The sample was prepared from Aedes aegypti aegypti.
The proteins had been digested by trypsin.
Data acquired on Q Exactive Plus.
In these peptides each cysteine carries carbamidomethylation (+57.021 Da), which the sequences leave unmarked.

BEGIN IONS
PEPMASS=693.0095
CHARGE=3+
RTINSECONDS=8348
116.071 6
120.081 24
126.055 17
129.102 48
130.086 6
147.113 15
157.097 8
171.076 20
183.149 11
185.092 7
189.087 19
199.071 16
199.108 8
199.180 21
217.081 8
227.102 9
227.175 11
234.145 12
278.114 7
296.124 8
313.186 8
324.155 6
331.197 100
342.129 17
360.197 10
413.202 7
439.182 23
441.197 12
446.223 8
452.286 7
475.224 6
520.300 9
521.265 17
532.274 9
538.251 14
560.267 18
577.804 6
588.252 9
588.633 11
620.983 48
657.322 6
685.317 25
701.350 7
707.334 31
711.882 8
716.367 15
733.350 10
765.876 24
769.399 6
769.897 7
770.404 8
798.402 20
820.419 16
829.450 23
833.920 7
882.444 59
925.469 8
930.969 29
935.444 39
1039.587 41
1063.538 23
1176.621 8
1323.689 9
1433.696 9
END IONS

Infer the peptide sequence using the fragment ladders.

Precursor neutral mass is 2076.007 Da (m/z 693.0095, charge state 3+).

In the y series, reading runs from the C-terminus and begins at water plus a proton (19.018):
y1 147.113: +128.095 = K
y2 234.145: +87.032 = S
y3 331.197: +97.052 = P
y4 446.223: +115.026 = D
y5 560.267: +114.044 = N
y6 707.334: +147.067 = F
y7 820.419: +113.085 = L/I
y8 935.444: +115.025 = D
y9 1063.538: +128.094 = K
y10 1176.621: +113.083 = L/I
y11 1323.689: +147.068 = F
Gap from the last y ion to MH+: 753.32 = unidentified residues

Result: [753.32]FLKDLFNDPSK, incomplete where a mass is shown. L is written for L/I.

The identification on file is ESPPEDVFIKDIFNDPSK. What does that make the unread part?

ESPPEDV weighs 753.318, for the gap of 753.32.
Its calculated mass is 2076.005 Da, and the precursor gives 2076.007.

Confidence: secure, 99%
Annotation: y3 331.197, y15(2+) 882.444, y16(3+) 620.983, y1-18 129.102, y8 935.444, y6 707.334, y16(2+) 930.969, int(PPEDVF) 685.317, immonium F 120.081, int(PPED) 439.182, y9 1063.538, a2 189.087, y5 560.267, int(PED) 342.129, b2-18 199.071, y7 820.419, y1 147.113, int(PPEDV) 538.251, y2 234.145, int(PEDV) 441.197, y15(3+) 588.633, y11 1323.689, int(PE) 227.102, y9(2+) 532.274, y10 1176.621, y4 446.223, b2 217.081, y13(2+) 13C2 770.404, y3-18 313.186, y12(2+) 711.882, b3-18 296.124, int(PE-28) 199.108, y3-18(2+) 157.097, y14(2+) 833.920, int(SP) 185.092, y13(2+) 13C 769.897, int(PEDVFI) 701.350, y1-17 130.086, int(PPE) 324.155, y13(2+) 769.399